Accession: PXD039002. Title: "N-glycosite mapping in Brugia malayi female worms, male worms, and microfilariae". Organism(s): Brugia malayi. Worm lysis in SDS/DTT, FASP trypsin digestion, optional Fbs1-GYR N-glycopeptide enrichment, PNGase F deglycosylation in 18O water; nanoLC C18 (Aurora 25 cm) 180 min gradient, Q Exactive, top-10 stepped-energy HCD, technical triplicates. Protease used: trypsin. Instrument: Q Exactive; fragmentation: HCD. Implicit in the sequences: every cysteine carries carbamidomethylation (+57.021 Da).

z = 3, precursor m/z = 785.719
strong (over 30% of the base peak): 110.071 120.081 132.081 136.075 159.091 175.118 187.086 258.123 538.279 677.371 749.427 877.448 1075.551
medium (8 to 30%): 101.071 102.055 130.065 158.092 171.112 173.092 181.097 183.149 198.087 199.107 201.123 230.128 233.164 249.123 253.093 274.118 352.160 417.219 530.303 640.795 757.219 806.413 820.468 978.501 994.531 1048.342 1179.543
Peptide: AWLEDHVDVNTPTAEFIQNR [firm]
Modifications: none
Elemental formula: C104H155N29O34
Calculated mass: 2354.1291 Da
Matched intensity: 68%
Cleavages seen: 10 of 19
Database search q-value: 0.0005
Protein: Hypoxia up-regulated protein 1 (Bm5992, A0A0H5SB56)
Residues: 798-817
Organism: Brugia malayi
Observed mass: 2354.135 Da
Order not fixed by the main ion series: A1-W2, L3-N10, Q18-N19
Matched peaks: 101.071 = imm Q, 102.055 = imm E, 110.071 = imm H, 120.081 = imm F, 158.092 = y1-NH3, 159.091 = imm W, 171.112 = TP-CO internal, 173.092 = TA internal, 175.118 = y1, 181.097 = TP-H2O internal, 199.107 = TP internal, 230.128 = a2, 253.093 = DH internal, 258.123 = b2, 352.160 = DHV internal, 417.219 = y3, 530.303 = y4, 538.279 = y9(2+), 640.795 = b11(2+), 677.371 = y5, 806.413 = y6, 877.448 = y7, 978.501 = y8, 1075.551 = y9, 1179.543 = b10